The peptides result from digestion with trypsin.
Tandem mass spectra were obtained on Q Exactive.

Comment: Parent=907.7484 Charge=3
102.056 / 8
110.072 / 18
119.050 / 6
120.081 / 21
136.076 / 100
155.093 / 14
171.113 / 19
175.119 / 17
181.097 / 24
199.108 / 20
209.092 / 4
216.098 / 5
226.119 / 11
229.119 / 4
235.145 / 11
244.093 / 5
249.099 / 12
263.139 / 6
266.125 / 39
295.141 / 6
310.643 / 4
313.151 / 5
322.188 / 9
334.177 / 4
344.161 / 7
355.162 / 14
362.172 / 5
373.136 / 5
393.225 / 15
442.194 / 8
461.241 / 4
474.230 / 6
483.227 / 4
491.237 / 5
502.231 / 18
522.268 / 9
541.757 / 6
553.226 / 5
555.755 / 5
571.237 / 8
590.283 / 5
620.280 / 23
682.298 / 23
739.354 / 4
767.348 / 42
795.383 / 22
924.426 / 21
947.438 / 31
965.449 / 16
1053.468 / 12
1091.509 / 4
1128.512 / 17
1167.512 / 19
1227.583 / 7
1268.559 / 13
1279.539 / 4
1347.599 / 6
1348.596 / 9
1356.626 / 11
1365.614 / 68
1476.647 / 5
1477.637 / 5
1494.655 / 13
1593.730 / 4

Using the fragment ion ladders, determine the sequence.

The precursor at m/z 907.7484 with charge 3+ has a neutral mass of 2720.223 Da.

y series, C-terminal end first, starting from the mass of water plus a proton (19.018):
y1 175.119: +156.101 = R
y2 322.188: +147.069 = F
y3 393.225: +71.037 = A
y4 522.268: +129.043 = E
y5 682.298: +160.030 = C(+57.02)
y6 795.383: +113.085 = L/I
y7 924.426: +129.043 = E
y8 1053.468: +129.042 = E
y9 1167.512: +114.044 = N
y10 1268.559: +101.047 = T
y11 1365.614: +97.055 = P
y12 1494.655: +129.041 = E
y13 1593.730: +99.075 = V
What remains between the final y ion and the whole peptide (MH+)? 1127.50 = an unresolved gap

b ladder from the N-terminus, baseline proton = 1.007:
b2 266.125: +265.118 = perhaps H + Q (order unknown)
b4 491.237: +225.112 = perhaps P + Q (order unknown)
b5 620.280: +129.043 = E
b6 767.348: +147.068 = F
b8 965.449: +198.101 = perhaps P + T (order unknown)
b9 1128.512: +163.063 = Y
b10 1227.583: +99.071 = V
b11 1356.626: +129.043 = E

Together the steps give {265.118}{225.112}EF{198.101}YVEPTNEELC[Carbamidomethyl]EAFR, with each open stretch written as its mass. L is written for L/I.

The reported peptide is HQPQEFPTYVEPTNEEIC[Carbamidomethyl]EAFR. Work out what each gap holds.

265.118 Da is HQ, whose residues add up to 265.117.
225.112 Da is PQ, whose residues add up to 225.111.
198.101 Da is PT, whose residues add up to 198.100.
Total: 2720.218 Da calculated, 2720.223 Da from the precursor.

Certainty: 0.99
Peaks accounted for:
immonium E 102.056
immonium H 110.072
immonium F 120.081
immonium Y 136.076
int PT-CO 171.113
y1 175.119
int PT-H2O 181.097
int PT 199.108
int TN 216.098
int QP 226.119
int VE 229.119
int YV-CO 235.145
int NE 244.093
b2-NH3 249.099
int YV 263.139
b2 266.125
int PTN-H2O 295.141
b5++ 310.643
int PTN 313.151
y2 322.188
int PTY-H2O 344.161
int PQE 355.162
int PTY 362.172
int NEE 373.136
y3 393.225
int EPTN 442.194
int PTYV 461.241
b8++ 483.227
b4 491.237
int PQEF 502.231
y4 522.268
b9-H2O++ 555.755
int PTNEE 571.237
int PTYVE 590.283
b5 620.280
y5 682.298
a6 739.354
b6 767.348
y6 795.383
y7 924.426
b8-H2O 947.438
b8 965.449
y8 1053.468
b9 1128.512
y9 1167.512
b10 1227.583
y10 1268.559
y11-H2O 1347.599
y11-NH3 1348.596
b11 1356.626
y11 1365.614
y12-H2O 1476.647
y12-NH3 1477.637
y12 1494.655
y13 1593.730